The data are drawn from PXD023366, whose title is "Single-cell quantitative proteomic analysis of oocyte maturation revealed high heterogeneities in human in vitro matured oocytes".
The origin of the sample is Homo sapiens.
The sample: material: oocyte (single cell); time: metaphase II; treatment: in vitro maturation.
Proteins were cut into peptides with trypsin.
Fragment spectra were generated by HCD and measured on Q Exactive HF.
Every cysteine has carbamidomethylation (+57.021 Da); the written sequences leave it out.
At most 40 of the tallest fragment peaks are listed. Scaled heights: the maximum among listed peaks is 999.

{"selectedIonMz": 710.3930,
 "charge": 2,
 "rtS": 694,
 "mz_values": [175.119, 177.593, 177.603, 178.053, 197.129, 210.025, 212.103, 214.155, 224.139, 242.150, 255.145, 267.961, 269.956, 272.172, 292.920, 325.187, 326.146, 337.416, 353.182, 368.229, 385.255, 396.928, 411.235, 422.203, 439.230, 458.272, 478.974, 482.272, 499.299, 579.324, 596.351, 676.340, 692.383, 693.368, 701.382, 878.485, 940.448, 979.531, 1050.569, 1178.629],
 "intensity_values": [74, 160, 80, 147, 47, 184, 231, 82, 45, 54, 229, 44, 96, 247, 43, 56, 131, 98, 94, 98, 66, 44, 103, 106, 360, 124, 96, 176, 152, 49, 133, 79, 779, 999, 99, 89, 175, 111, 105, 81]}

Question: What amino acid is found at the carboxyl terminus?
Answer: Arginine, written R.

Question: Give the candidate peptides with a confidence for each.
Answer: QLQATSVPHPVSR
Confidence in the match: almost certain

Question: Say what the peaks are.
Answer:
- y1, 175.119
- a2, 214.155
- b2-H2O, 224.139
- b2, 242.150
- b3-NH3, 353.182
- y4, 458.272
- y6, 692.383
- parent-H2O++, 701.382
- y8, 878.485
- y9, 979.531
- y10, 1050.569
- y11, 1178.629

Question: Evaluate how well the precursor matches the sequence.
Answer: The theoretical value, m/z 710.3888, yields a relative error of +5.9 ppm.

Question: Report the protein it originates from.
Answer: Aurora kinase A (AURKA, O14965), residues 78 to 90.

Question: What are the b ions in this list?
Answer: b2.